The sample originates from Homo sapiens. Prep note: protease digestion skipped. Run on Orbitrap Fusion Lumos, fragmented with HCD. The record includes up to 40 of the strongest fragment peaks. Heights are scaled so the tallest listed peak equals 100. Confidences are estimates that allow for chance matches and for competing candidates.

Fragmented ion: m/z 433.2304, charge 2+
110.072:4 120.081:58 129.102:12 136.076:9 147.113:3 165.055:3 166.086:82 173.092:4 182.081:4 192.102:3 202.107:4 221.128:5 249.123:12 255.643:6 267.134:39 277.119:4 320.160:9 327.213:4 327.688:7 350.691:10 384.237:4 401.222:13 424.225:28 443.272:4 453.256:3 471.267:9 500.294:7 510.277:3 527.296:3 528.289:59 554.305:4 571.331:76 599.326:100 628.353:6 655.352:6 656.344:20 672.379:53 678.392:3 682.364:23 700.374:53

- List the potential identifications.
  RAVGSGATF 0.98

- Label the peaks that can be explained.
  y1 +F at 166.086 | y2 +T at 267.134 | b3 +RAV at 327.213 | b4 +G at 384.237 | b5 +S at 471.267 | b6 +G at 528.289 | b7 +A at 599.326 | b8 +T at 700.374 | b8++ at 350.691 | y2-H2O at 249.123 | y3-H2O at 320.160 | b5-H2O at 453.256 | b6-H2O at 510.277 | b6-H2O++ at 255.643 | b8-H2O at 682.364 | a5 at 443.272 | a6 at 500.294 | a7 at 571.331 | a8 at 672.379 | parent-H2O++ at 424.225 | int(AT) at 173.092 | Imm-F at 120.081